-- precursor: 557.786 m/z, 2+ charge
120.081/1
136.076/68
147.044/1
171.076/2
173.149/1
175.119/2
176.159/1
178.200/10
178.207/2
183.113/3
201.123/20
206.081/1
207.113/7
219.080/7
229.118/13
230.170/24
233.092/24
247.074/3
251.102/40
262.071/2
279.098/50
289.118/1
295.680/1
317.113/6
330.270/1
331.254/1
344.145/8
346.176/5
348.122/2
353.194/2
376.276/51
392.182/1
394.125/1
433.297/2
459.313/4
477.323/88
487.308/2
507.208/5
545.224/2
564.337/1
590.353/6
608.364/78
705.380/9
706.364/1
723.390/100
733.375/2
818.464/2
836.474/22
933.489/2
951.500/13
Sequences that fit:
- YDIDMTK[TMT6plex] - 99%
Mods: a TMT 6/10/11-plex tag on K7
Formula: C46[13C]4H80N9[15N]O16S
Share of listed intensity explained: 88%
Cleavages seen: 6 of 6
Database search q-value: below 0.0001
Protein match: NADH dehydrogenase [ubiquinone] iron-sulfur protein 8, mitochondrial (Ndufs8, Q8K3J1)
Position in protein: 145-151
Species: Mus musculus
Residues the ladder does not order: none
Labelled peaks: 376.28 = y1 | 477.32 = y2 | 608.36 = y3 | 723.39 = y4 | 836.47 = y5 | 951.50 = y6 | 279.10 = b2 | 392.18 = b3 | 507.21 = b4 | 459.31 = y2-H2O | 590.35 = y3-H2O | 705.38 = y4-H2O | 706.36 = y4-NH3 | 353.19 = y4-H2O²⁺ | 818.46 = y5-H2O | 933.49 = y6-H2O | 251.10 = a2 | 201.12 = internal DI-CO | 219.08 = internal DM-CO | 229.12 = internal DI | 247.07 = internal DM | 344.15 = internal DID | 348.12 = internal DMT | 136.08 = imm(Y) | 230.17 = tag ion

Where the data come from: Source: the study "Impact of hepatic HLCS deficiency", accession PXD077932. Derived from Mus musculus. Experimental condition: run type: fraction series; material: liver; genotype: Hlcs floxed; time: 24 h fasted; tmt mix: eGFP-injected control and iCre-injected Hlcs liver knockout; fraction: 24. The digestion used trypsin. Spectra were acquired by HCD fragmentation; the instrument was Orbitrap Fusion Lumos.